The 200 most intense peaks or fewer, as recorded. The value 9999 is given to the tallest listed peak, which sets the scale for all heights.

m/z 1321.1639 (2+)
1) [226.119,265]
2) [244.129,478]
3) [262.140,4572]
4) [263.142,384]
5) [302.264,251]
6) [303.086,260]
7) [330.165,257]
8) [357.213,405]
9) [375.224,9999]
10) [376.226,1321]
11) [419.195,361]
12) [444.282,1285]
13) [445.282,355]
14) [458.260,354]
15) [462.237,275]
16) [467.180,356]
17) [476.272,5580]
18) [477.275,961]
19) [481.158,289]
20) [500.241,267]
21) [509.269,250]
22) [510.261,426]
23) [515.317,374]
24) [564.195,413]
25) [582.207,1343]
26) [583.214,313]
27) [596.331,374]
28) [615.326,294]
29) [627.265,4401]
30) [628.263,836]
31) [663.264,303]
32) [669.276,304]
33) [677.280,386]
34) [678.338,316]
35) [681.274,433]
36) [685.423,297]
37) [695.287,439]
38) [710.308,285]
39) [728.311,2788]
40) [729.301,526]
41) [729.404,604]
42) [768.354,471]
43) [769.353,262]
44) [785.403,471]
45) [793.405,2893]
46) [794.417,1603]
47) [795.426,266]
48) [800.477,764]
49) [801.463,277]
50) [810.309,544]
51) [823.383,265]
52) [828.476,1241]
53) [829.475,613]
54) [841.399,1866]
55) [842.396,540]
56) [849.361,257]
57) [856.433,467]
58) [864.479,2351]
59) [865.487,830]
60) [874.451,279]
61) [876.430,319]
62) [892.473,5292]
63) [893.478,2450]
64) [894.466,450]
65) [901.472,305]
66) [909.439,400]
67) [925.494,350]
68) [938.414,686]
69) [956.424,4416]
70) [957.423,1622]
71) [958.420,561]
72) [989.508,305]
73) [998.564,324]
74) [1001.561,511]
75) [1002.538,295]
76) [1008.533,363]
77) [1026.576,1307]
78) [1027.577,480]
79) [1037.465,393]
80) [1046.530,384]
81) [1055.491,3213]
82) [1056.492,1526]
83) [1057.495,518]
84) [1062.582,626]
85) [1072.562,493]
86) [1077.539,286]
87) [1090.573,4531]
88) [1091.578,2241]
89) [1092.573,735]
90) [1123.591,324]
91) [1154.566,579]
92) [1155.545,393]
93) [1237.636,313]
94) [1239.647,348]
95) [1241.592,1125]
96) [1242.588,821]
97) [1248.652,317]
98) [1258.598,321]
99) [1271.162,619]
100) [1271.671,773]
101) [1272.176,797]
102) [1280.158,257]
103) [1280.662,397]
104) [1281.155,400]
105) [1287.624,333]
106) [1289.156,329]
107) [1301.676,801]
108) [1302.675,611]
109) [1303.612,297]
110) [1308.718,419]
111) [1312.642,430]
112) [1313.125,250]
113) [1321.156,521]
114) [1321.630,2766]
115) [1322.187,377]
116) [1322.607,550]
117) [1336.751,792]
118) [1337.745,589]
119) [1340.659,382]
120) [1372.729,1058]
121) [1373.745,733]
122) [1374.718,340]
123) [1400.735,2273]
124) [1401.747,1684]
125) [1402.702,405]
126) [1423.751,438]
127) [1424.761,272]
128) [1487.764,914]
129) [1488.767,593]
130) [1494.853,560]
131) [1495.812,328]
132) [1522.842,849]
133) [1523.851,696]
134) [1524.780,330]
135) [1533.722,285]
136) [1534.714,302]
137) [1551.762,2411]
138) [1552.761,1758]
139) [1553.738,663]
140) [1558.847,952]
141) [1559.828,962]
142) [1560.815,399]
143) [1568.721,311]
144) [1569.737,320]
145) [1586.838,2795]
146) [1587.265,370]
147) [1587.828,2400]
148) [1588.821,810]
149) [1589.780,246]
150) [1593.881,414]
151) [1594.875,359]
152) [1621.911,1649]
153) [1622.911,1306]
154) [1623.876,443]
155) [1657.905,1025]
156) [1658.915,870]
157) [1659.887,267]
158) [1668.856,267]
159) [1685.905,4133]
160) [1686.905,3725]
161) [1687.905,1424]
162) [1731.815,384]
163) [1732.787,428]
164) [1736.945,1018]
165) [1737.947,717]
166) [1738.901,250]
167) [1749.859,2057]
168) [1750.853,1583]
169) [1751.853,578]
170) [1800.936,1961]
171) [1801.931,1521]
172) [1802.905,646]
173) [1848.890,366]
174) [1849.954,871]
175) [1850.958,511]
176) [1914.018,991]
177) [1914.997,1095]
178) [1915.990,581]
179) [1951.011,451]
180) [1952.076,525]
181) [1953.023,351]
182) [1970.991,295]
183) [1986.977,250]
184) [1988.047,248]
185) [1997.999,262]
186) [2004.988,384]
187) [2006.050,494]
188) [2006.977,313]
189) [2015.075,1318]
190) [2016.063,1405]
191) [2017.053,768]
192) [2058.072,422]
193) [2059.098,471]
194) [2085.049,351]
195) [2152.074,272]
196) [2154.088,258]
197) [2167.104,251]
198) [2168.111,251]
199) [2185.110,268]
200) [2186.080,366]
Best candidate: LTGM[Oxidation]AFRVPTPNVSVVDLTC[Trioxidation]TLDK, good, 90%
PTMs: oxidation on M4 and trioxidation on C20 | Molecular formula: C113H189N29O39S2 | Monoisotopic mass: 2640.3139 Da | Mass error: -0.2 ppm | Explained intensity: 71% | Bond coverage: 16 of 23 | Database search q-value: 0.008
Ion assignments:
- y3, 375.22
- y4, 476.27
- b8, 892.47
- y2, 262.14
- b10, 1090.57
- y8, 956.42
- y5, 627.27
- b16, 1685.91
- b16 M+1, 1686.91
- y9, 1055.49
- b7, 793.41
- b15, 1586.84
- y6, 728.31
- b8 M+1, 893.48
- y14, 1551.76
- b15 M+1, 1587.83
- a8, 864.48
- b13, 1400.74
- b10 M+1, 1091.58
- y16, 1749.86
- b17, 1800.94
- y7, 841.40
- y14 M+1, 1552.76
- b13 M+1, 1401.75
- b16-CH4SO, 1621.91
- y8 M+1, 957.42
- y16 M+1, 1750.85
- y9 M+1, 1056.49
- b17 M+1, 1801.93
- b16 M+2, 1687.91
- b19 M+1, 2016.06
- y3 M+1, 376.23
- b19, 2015.08
- b10-CH4SO, 1026.58
- b16-CH4SO M+1, 1622.91
- b8-CH4SO, 828.48
- y11, 1241.59
- a16, 1657.91
- b17-CH4SO, 1736.95
- b18, 1914.02
- y4 M+1, 477.28
- a15, 1558.85
- b14, 1487.76
- a16 M+1, 1658.92
- b15-CH4SO, 1522.84
- y5 M+1, 628.26
- a8 M+1, 865.49
- y11 M+1, 1242.59
- b15 M+2, 1588.82
- b12, 1301.68
- b19 M+2, 2017.05
- b10 M+2, 1092.57
- b17-CH4SO M+1, 1737.95
- b15-CH4SO M+1, 1523.85
- y8-H2O, 938.41
- a10, 1062.58
- b8-CH4SO M+1, 829.48
- b12 M+1, 1302.68
- b7-CH4SO, 729.40
- b14 M+1, 1488.77
- y10, 1154.57
- y16 M+2, 1751.85
- y8 M+2, 958.42
- y7 M+1, 842.40
- y9 M+2, 1057.50
- b10-H2O, 1072.56
- b10-CH4SO M+1, 1027.58
- y2-H2O, 244.13
- b15-NH3++, 785.40
- prec-NH3++, 1312.64
- y3-H2O, 357.21
- y2 M+1, 263.14
- y12, 1340.66
- b4, 419.20
- internal-LTC[Trioxidation]T, 467.18
- y4-H2O, 458.26
- y14-NH3, 1534.71
- internal-DLTC[Trioxidation], 481.16
- y6-H2O, 710.31
- b8-H2O, 874.45
- y19, 2152.07
- y7-H2O, 823.38
- internal-DLT, 330.17
- internal-PTPNV, 509.27

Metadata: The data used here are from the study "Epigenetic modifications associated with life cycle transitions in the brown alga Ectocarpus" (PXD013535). The sample is from Ectocarpus siliculosus. Recorded for this sample: strain: Ec32; material: histones from isolated nuclei; extract: acid-extracted histones, SDS-PAGE gel band, protease digest. For digestion, trypsin was used. Fragmentation: HCD; instrument: Q Exactive HF-X.